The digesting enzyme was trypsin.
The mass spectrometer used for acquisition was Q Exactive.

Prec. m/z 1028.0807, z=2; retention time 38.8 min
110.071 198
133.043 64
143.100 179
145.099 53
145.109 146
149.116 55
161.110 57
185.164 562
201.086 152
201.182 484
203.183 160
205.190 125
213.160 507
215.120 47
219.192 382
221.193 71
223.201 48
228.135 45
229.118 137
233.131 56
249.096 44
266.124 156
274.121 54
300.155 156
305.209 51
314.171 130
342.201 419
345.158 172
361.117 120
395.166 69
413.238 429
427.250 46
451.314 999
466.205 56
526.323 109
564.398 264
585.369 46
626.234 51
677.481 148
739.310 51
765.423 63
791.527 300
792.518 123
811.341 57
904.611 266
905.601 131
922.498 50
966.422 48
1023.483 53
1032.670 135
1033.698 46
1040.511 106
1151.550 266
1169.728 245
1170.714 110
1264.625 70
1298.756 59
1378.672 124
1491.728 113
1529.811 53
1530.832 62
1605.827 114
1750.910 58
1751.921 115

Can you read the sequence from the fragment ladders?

The precursor sits at m/z 1028.0807 with charge 2+, so the neutral mass is 2054.147 Da.

Reading from the C-terminal end, the y series starts at water plus a proton (19.018):
y1 451.314: +432.296 = K(+304.21)
y2 564.398: +113.084 = L/I
y3 677.481: +113.083 = L/I
y4 791.527: +114.046 = N
y5 904.611: +113.084 = L/I
y6 1032.670: +128.059 = Q
y7 1169.728: +137.058 = H
y8 1298.756: +129.028 = E
MH+ exceeds the last y ion by 756.40, corresponding to an open gap

Start at 1.007 (a proton) and follow the b series from the N-terminus:
b2 213.160: +212.153 = a mass that would fit L/I + V
b3 342.201: +129.041 = E
b4 413.238: +71.037 = A
b5 526.323: +113.085 = L/I
b ion 1023.483: +497.160 = an open gap
b ion 1151.550: +128.067 = Q
b ion 1264.625: +113.075 = L/I
b ion 1378.672: +114.047 = N
Interval from the last b ion to the full peptide (MH+ less H2O): 658.47 = an open gap

Joining the ladders at b 526.323 and y 1298.756: 231.08 = a mass that would fit A + C(+57.02)

Putting the steps together: <gap 212.153>EAL<gap 231.08>EHQLNLLK[iTRAQ8plex]. This is not a full sequence. I and L are not distinguished.

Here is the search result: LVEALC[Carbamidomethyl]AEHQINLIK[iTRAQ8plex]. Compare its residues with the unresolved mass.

LV weighs 212.152, for the gap of 212.153.
C[Carbamidomethyl]A weighs 231.068, for the gap of 231.08.
Total: 2054.150 Da calculated, 2054.147 Da from the precursor.

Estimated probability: 99%
Peak labels:
451.314,y1 +K[iTRAQ8plex]
564.398,y2 +I
677.481,y3 +L
791.527,y4 +N
904.611,y5 +I
1032.670,y6 +Q
1169.728,y7 +H
585.369,y7^2
1298.756,y8 +E
765.423,y10^2 +C[Carbamidomethyl]A
213.160,b2 +LV
342.201,b3 +E
413.238,b4 +A
526.323,b5 +L
1023.483,b9
1151.550,b10 +Q
1264.625,b11 +I
1378.672,b12 +N
185.164,a2
201.086,int EA
228.135,int IN
229.118,int VE
266.124,int HQ
274.121,int LC[Carbamidomethyl]
300.155,int VEA
314.171,int EAL
345.158,int ALC[Carbamidomethyl]
361.117,int C[Carbamidomethyl]AE
395.166,int EHQ
466.205,int AEHQ
110.071,imm H
133.043,imm C(cam)